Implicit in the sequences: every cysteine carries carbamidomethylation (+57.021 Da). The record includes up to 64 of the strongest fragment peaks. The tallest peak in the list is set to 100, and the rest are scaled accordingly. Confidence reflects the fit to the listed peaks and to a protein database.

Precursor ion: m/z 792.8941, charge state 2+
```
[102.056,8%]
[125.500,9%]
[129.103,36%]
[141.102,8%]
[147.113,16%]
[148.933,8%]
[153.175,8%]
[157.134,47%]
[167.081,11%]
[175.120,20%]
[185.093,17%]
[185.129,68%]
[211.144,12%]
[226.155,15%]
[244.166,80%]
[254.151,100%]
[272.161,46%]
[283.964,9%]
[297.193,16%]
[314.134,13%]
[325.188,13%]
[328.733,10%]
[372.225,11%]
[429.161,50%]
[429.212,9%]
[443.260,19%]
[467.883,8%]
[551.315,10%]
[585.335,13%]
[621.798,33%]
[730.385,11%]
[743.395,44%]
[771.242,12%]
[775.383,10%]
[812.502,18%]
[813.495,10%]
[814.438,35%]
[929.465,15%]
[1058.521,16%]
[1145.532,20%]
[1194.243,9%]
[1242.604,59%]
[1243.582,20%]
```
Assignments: y1 (147.113), y2 (244.166), y4 (372.225), y5 (443.260), y7 (585.335), y9 (743.395), y10 (814.438), y11 (929.465), y12 (1058.521), y13 (1145.532), y14 (1242.604), y14^2+ (621.798), b2 (185.129), b3 (272.161), y1-H2O (129.103), y2-H2O (226.155), y3-H2O (297.193), b3-H2O (254.151), b4-H2O (325.188), a2 (157.134), internal PS-H2O (167.081), internal PS (185.093), internal PSE (314.134), internal PSED (429.161), immonium E (102.056)
Candidate peptides:
#1 LASAPSEDAGTAAAGAPK (prob. 99%)
Precursor error: -3.4 ppm; Intensity explained: 80%; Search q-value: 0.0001; Species: Neurospora crassa; Observed mass: 1583.774 Da

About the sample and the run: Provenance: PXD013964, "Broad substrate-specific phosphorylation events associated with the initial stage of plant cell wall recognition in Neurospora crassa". Sample origin: Neurospora crassa. Proteins were digested with trypsin. MS instrument: Q Exactive.